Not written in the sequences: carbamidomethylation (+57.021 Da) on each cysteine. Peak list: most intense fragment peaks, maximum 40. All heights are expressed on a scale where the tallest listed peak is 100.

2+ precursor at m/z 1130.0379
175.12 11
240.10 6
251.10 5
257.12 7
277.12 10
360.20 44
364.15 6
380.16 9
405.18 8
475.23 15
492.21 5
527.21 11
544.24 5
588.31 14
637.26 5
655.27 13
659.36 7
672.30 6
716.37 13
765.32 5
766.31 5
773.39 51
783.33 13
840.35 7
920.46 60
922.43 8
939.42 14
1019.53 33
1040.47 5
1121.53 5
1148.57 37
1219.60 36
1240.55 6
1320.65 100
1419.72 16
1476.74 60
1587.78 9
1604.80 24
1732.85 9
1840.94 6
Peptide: YSFEQQGVTAEVFGGALDGQR
Reliability: 99%
Elemental formula: C99H147N27O34
Matched intensity: 95%
Bond coverage: 16 of 20
Measured neutral mass: 2258.061 Da
Ion assignments: y(13) 1320.65, y(15) 1476.74, y(9) 920.46, y(8) 773.39, y(3) 360.20, y(11) 1148.57, y(12) 1219.60, y(10) 1019.53, y(16) 1604.80, y(14) 1419.72, y(4) 475.23, y(5) 588.31, b(8) 939.42, b(6) 783.33, y(7) 716.37, b(5) 655.27, y(1) 175.12, b(4) 527.21, internal FE 277.12, b(3)-18 380.16, y(16)-17 1587.78, y(17) 1732.85, internal FEQ 405.18, b(7) 840.35, internal QQ 257.12, internal SFE 364.15, b(11) 1240.55, b(6)-17 766.31, b(9) 1040.47, b(6)-18 765.32, b(5)-18 637.26, internal SFEQ 492.21, b(2) 251.10, precursor-17^2+ 1121.53

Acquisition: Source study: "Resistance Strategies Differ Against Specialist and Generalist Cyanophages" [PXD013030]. Recorded for this sample: organism: Synechococcus; treatment: cyanophage infection. Enzyme used for proteolysis: trypsin. For these measurements the instrument was Q Exactive and fragmentation was done by HCD.